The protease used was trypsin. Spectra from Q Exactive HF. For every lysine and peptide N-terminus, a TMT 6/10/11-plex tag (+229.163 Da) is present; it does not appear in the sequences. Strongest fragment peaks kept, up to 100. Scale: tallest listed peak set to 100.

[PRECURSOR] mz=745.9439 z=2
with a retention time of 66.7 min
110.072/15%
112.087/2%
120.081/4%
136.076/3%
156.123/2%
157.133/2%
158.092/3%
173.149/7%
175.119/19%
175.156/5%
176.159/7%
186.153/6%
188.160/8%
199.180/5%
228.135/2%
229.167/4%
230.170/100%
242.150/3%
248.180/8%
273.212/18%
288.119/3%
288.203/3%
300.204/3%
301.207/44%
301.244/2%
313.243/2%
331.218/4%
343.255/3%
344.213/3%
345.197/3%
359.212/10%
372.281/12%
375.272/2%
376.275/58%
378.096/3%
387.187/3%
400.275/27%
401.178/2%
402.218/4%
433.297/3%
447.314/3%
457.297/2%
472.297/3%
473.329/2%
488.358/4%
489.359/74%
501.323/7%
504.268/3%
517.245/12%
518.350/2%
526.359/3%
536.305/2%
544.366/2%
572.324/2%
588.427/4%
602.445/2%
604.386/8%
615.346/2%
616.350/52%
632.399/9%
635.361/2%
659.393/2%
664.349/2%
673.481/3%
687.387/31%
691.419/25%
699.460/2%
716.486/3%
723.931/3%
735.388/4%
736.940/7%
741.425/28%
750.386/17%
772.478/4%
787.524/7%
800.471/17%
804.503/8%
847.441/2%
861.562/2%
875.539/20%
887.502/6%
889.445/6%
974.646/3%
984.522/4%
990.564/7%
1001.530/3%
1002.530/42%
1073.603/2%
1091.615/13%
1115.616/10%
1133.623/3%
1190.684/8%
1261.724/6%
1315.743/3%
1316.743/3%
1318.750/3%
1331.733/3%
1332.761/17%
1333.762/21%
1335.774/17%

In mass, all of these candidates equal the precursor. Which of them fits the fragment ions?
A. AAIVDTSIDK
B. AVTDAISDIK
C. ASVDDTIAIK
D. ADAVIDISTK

B

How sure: very high
Identified fragments: tag ion = 230.170, a1 = 273.212, int(TDA) = 288.119, b1 = 301.207, a2 = 372.281, y1 = 376.275, int(VTDA) = 387.187, b2 = 400.275, a3 = 473.329, y2 = 489.359, b3 = 501.323, y3 = 604.386, b4 = 616.350, a5 = 659.393, b5 = 687.387, y4 = 691.419, precursor-H2O^2 = 736.940, a6 = 772.478, b6 = 800.471, y5 = 804.503, y6 = 875.539, b7 = 887.502, b8-H2O = 984.522, y7 = 990.564, b8 = 1002.530, y8-H2O = 1073.603, y8 = 1091.615, b9 = 1115.616, y9 = 1190.684
Apparently also in the isolation window: GDDLSTAILK, charge 2, m/z 745.94; its peaks: b2 = 402.218, b3 = 517.245, y3 = 602.445, y4 = 673.481, y6 = 861.562, b7 = 889.445, y7 = 974.646